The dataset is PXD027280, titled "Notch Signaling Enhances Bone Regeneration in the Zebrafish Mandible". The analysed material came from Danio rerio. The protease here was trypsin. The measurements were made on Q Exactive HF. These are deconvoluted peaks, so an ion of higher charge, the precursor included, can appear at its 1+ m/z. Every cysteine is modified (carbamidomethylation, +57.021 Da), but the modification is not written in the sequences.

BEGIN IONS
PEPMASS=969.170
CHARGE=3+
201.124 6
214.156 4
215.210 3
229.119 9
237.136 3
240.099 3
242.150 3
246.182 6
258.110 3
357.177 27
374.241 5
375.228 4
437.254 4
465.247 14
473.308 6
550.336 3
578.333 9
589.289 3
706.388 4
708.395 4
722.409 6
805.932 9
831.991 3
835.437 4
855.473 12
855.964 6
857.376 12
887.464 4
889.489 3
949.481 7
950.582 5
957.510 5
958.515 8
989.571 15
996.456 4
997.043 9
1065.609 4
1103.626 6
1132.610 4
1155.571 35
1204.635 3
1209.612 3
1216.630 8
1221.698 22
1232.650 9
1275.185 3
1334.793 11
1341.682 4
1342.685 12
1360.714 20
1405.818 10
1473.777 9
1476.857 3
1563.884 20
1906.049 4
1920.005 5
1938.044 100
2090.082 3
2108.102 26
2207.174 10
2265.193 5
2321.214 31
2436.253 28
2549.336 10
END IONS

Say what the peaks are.
246.182 (y2+) | 374.241 (y4+) | 473.308 (y5+) | 950.582 (y9+) | 1065.609 (y10+) | 1221.698 (y12+) | 1334.793 (y13+) | 1405.818 (y14+) | 1476.857 (y15+) | 1563.884 (y16+) | 831.991 (y17++) | 889.489 (y18++) | 1906.049 (y19+) | 997.043 (y20++) | 2108.102 (y21+) | 2207.174 (y22+) | 1132.610 (y23++) | 2321.214 (y24+) | 2436.253 (y25+) | 2549.336 (y26+) | 229.119 (b2+) | 357.177 (b3+) | 2090.082 (y21-H2O+) | 1209.612 (y25-H2O++) | 201.124 (a2+) | 214.156 (int. QL-CO) | 240.099 (int. EQ-H2O) | 242.150 (int. QL) | 258.110 (int. EQ)

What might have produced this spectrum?
  VEQLDGGVDSQDVSAALGVDHQLVVGAVK (prob. 0.99)

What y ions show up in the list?
y2, y4, y5, y9, y10, y12, y13, y14, y15, y16, y17, y18, y19, y20, y21, y22, y23, y24, y25 and y26.

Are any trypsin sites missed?
None present.

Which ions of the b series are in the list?
b2 and b3.